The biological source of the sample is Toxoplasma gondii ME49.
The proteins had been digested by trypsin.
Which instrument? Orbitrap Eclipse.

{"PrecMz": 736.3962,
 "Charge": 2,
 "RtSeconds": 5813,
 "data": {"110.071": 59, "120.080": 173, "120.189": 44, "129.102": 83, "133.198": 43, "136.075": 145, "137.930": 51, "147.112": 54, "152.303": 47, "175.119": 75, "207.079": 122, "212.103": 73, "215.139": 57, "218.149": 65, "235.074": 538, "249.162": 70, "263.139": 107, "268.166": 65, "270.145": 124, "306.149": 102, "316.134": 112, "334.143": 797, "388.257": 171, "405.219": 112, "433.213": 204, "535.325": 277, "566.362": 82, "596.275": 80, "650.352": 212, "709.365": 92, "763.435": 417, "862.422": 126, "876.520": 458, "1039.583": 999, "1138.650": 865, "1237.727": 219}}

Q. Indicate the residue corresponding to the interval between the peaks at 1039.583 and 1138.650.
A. A difference of 99.067 is observed; it matches valine (V), residue mass 99.068.

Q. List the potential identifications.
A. M[Oxidation]SVVYIIDFGLAK (99%)

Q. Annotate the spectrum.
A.
120.08  Imm-F
129.10  y1-H2O
136.08  Imm-Y
147.11  y1
207.08  a2
218.15  y2
235.07  b2
263.14  int. VY
270.15  b3-CH4SO
306.15  a3
316.13  b3-H2O
334.14  b3
388.26  y4
405.22  a4
433.21  b4
535.33  y5
596.28  b5
650.35  y6
709.37  b6
763.44  y7
876.52  y8
1039.58  y9
1138.65  y10
1237.73  y11

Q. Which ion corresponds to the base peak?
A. The peak at m/z 1039.583 is the ion y9, which here means the last 9 residues (YIIDFGLAK), charge 1+.

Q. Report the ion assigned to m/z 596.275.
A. At m/z 596.275: b5, corresponding to the first 5 residues (MSVVY), charge 1+.

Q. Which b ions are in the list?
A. b2, b3, b4, b5 and b6.